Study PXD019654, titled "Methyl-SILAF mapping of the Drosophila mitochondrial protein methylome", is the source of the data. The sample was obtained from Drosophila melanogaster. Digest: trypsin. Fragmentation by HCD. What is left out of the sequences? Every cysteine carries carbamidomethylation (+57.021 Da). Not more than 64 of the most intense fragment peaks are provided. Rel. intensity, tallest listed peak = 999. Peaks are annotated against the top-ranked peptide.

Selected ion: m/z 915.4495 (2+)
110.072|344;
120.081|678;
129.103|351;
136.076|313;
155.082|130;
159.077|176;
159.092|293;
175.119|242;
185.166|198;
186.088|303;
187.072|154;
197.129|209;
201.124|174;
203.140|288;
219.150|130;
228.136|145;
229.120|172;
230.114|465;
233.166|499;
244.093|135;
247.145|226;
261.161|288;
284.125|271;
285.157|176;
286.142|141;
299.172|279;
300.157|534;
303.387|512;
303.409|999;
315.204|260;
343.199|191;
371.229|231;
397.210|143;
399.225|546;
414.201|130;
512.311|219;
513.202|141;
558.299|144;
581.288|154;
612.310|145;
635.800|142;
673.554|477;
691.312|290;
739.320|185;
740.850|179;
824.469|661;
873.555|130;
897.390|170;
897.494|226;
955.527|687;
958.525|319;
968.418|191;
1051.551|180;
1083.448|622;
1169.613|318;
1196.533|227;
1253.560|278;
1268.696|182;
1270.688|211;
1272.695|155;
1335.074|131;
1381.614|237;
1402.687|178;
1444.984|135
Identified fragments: 203.140 [y2 +IA] | 739.320 [b7] | 897.390 [b9 +SA] | 968.418 [b10 +A] | 1083.448 [b11 +D] | 1196.533 [b12 +L] | 1253.560 [b13 +G] | 1381.614 [b14 +Q] | 691.312 [b14²⁺] | 740.850 [b15²⁺ +V] | 230.114 [int. SAA] | 244.093 [int. GAD] | 285.157 [int. GQV] | 286.142 [int. DLG] | 299.172 [int. LGQ] | 300.157 [int. ADL] | 414.201 [int. DLGQ] | 110.072 [H immonium] | 120.081 [F immonium] | 159.092 [W immonium]
Top candidate: WTHAGADSAADLGQVFIA (high)
Modifications: none | Elemental formula: C82H120N22O26 | Mass error: +5.5 ppm | Cleavages seen: 9 of 17 | Termini: one end was not made by the enzyme